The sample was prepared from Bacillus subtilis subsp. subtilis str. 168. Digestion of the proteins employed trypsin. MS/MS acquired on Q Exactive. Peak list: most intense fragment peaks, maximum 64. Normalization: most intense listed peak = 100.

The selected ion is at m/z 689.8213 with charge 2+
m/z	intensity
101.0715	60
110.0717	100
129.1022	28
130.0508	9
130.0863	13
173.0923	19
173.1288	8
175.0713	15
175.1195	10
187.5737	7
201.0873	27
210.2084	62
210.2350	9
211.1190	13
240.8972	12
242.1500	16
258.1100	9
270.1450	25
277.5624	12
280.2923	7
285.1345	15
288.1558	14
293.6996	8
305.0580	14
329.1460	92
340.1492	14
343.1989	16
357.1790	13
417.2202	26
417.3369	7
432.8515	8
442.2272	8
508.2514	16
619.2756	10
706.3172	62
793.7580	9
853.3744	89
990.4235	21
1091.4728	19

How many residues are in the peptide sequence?
It has 12 residues.

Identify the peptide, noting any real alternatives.
SSITHFSSDQNR (0.99)

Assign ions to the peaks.
- 175.1195: y1 +R
- 417.2202: y3 +QN
- 619.2756: y5 +SD
- 706.3172: y6 +S
- 853.3744: y7 +F
- 990.4235: y8 +H
- 1091.4728: y9 +T
- 175.0713: b2 +SS
- 288.1558: b3 +I
- 270.1450: b3-H2O
- 508.2514: b5-H2O
- 285.1345: internal HF
- 101.0715: immonium Q
- 110.0717: immonium H

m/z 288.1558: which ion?
The peak at m/z 288.1558 comes from b3, that is, the first 3 residues (SSI), charge 1+.

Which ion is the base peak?
The peak at m/z 110.0717 is assigned to immonium H, which represents the immonium ion of histidine.